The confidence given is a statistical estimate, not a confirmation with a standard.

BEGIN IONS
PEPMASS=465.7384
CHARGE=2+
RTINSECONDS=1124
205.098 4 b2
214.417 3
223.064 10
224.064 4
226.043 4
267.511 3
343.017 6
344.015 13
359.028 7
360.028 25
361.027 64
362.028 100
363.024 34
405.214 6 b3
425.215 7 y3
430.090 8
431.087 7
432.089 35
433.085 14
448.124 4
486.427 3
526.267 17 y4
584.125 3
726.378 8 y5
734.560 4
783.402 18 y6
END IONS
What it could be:
1. FGK[+72.0211]TYSR [40%]
2. anything else [60%]
Observed mass: 929.462 Da

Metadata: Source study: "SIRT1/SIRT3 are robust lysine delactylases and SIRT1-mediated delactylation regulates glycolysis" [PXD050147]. Sampled organism(s): Homo sapiens. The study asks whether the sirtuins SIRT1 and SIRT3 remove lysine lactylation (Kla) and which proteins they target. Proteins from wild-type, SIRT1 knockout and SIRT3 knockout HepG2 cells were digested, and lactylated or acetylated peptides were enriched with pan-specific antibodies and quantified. HepG2 cell lysates were digested in solution with trypsin. Peptides were enriched with pan anti-Kla or pan anti-Kac antibody beads in NETN buffer, eluted with 0.1% TFA, and analysed label-free on a Q Exactive HF. Conditions of this sample: strain: HepG2; material: cells; health: hepatoblastoma; genotype: wild type; extract: lysine lactylation peptide enrichment (pan anti-Kla). The digesting enzyme was trypsin. Which instrument and fragmentation? Q Exactive HF and HCD.